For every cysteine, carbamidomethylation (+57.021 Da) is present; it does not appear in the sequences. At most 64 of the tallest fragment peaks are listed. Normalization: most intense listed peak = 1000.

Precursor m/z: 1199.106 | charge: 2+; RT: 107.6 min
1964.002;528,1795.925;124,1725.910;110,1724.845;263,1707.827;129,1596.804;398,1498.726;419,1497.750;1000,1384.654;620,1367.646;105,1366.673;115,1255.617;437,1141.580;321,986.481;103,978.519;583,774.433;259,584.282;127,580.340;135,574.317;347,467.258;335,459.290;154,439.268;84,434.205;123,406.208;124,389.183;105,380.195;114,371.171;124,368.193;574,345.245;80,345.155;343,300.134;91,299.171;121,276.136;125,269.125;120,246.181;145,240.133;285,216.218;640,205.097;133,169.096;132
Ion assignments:
y2+ +VK: 246.181
y3+ +V: 345.245
y4+ +N: 459.290
y5+ +D: 574.317
y7+ +TV: 774.433
y9+ +GF: 978.519
y10+ +Y: 1141.580
y11+ +N: 1255.617
y12+ +E: 1384.654
y13+ +I: 1497.750
y14+ +V: 1596.804
y16+ +AQ: 1795.925
y18+ +PA: 1964.002
b2+ +FG: 205.097
b3+ +A: 276.136
b5+ +SA: 434.205
b17+: 1724.845
y12-H2O+: 1366.673
y12-NH3+: 1367.646
b4-H2O+: 345.155
b7-H2O+: 584.282
b17-NH3+: 1707.827
a5+: 406.208
AP internal: 169.096
APA internal: 240.133
AQV internal: 299.171
PAAQ internal: 368.193
PAAQV internal: 467.258
PAAQVI internal: 580.340
Hits: {"FGASAPAAQVIENYGFTVDNVVK": "99%"}
Theoretical neutral mass: 2396.2012 Da
Explained intensity: 81%
Bonds covered: 16 of 22
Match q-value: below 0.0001
Source protein: Transketolase (tkt, Q8DW01)
Position in protein: 630-652
Protein's organism: Streptococcus mutans
Measured neutral mass: 2396.197 Da

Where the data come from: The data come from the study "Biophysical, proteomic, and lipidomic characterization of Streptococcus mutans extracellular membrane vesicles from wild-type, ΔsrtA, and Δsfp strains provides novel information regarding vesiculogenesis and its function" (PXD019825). In terms of species, the sample is from Streptococcus mutans serotype C. Streptococcus mutans wild type and deletion mutants of sortase A and the 4'-phosphopantetheinyl transferase Sfp were compared. These runs are the proteomes of cytoplasmic membrane preparations from each strain. The design tests how the gene deletions change the membrane proteome. Conditions of this sample: material: cytoplasmic membrane; medium: Terleckyj defined medium; genotype: srtA deletion. Peptides were produced with trypsin as the protease. Acquisition instrument: Q Exactive HF.